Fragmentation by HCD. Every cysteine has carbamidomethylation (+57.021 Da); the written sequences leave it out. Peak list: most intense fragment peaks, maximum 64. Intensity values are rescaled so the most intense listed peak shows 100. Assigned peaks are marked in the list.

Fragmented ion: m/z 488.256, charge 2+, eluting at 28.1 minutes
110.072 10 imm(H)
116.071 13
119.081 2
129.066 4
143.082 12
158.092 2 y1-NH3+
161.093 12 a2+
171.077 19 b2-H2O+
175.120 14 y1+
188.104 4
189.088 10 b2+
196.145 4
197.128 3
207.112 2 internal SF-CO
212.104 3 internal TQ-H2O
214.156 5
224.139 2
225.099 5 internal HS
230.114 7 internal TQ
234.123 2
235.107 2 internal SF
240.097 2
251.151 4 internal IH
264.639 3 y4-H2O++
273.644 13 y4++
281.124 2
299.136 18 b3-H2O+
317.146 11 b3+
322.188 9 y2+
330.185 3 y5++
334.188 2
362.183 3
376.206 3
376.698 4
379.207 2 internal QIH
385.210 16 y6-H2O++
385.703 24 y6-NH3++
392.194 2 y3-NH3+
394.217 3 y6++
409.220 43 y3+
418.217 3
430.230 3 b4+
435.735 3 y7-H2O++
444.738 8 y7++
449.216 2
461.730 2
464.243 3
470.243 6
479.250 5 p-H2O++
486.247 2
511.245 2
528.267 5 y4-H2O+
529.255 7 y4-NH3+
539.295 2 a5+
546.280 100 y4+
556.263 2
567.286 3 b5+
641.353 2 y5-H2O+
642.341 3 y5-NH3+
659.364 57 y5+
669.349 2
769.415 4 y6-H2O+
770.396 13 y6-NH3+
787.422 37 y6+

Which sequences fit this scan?
STQIHSFR
Reliability: 99%

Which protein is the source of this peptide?
Class A basic helix-loop-helix protein 15 (BHLHA15, Q7RTS1), residues 179 to 186.

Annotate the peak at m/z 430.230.
The peak at m/z 430.230 is b4+: the first 4 residues (STQI), charge 1+.

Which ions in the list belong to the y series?
y1, y2, y3, y4, y5, y6 and y7.

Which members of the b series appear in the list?
b2, b3, b4 and b5.